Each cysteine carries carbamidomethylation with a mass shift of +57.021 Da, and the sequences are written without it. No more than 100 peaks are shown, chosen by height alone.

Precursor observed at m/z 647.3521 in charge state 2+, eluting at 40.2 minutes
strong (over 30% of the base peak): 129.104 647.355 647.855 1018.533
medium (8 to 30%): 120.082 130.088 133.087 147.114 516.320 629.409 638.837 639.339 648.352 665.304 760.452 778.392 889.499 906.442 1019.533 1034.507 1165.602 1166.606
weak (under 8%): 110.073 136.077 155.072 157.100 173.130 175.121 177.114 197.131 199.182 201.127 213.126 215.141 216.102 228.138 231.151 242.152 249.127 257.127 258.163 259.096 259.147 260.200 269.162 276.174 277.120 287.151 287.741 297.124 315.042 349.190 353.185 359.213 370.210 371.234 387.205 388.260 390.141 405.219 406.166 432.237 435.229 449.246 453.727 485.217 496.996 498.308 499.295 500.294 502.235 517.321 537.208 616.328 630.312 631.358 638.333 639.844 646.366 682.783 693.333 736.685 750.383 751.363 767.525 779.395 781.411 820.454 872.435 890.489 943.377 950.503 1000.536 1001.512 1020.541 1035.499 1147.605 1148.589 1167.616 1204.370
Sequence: KFEEMIQQIK (confidence 99%)
PTMs: none
Cleavages seen: 9 of 9
Source protein: T-complex protein 1 subunit epsilon (CCT5, P48643)
Position in protein: 284-293
Protein's organism: Homo sapiens
Order not fixed by the main ion series: none
Peak identities: imm F 120.082, y1-H2O 129.104, y1-NH3 130.088, y1 147.114, internal IQ 242.152, internal FE-CO 249.127, internal QQ 257.127, b2-H2O 258.163, internal EE 259.096, b2-NH3 259.147, y2 260.200, b2 276.174, internal FE 277.120, internal IQQ 370.210, y3-NH3 371.234, b3-H2O 387.205, y3 388.260, b3 405.219, internal FEE 406.166, b7(2+) 453.727, y4-H2O 498.308, y4-NH3 499.295, y4-NH3 M+1 500.294, internal EMIQ 502.235, y4 516.320, y4 M+1 517.321, internal FEEM 537.208, y5 629.409, precursor-NH3(2+) 638.837, precursor-NH3(2+) M+1 639.339, precursor-NH3(2+) M+2 639.844, precursor(2+) 647.355, precursor(2+) M+1 647.855, precursor(2+) M+2 648.352, b5 665.304, y6 760.452, b6 778.392, b6 M+1 779.395, y7 889.499, b7 906.442, y8-H2O 1000.536, y8-NH3 1001.512, y8 1018.533, y8 M+1 1019.533, y8 M+2 1020.541, b8 1034.507, b9 1147.605, y9-NH3 1148.589, y9 1165.602, y9 M+1 1166.606, y9 M+2 1167.616

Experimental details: The sample under study is from Homo sapiens. Precursor fragmentation: HCD.